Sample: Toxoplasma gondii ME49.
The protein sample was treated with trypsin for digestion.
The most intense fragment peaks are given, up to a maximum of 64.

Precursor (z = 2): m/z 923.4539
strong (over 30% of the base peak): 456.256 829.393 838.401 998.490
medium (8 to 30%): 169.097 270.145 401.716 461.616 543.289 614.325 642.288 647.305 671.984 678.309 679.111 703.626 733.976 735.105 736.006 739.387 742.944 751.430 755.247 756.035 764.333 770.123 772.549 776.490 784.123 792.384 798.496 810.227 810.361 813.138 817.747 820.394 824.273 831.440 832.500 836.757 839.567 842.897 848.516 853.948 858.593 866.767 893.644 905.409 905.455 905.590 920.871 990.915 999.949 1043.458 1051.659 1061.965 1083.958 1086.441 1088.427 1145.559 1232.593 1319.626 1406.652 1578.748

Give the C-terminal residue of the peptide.
Arginine (R)

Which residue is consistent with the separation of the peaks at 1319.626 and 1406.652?
Gap of 87.026 observed, consistent with residue mass 87.032 for serine (S).

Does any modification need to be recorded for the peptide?
None.

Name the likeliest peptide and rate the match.
  VAPATSSSFPSEAASPPSR | 99%

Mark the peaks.
270.145,PAT internal
456.256,y4
543.289,y5
829.393,y17-18^2+
838.401,y17^2+
998.490,y10
1145.559,y11
1232.593,b13
1319.626,y13
1406.652,y14
1578.748,y16

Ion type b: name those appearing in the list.
b13.

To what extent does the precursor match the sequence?
The calculated m/z equals 923.4525; accordingly, the error equals +1.5 ppm.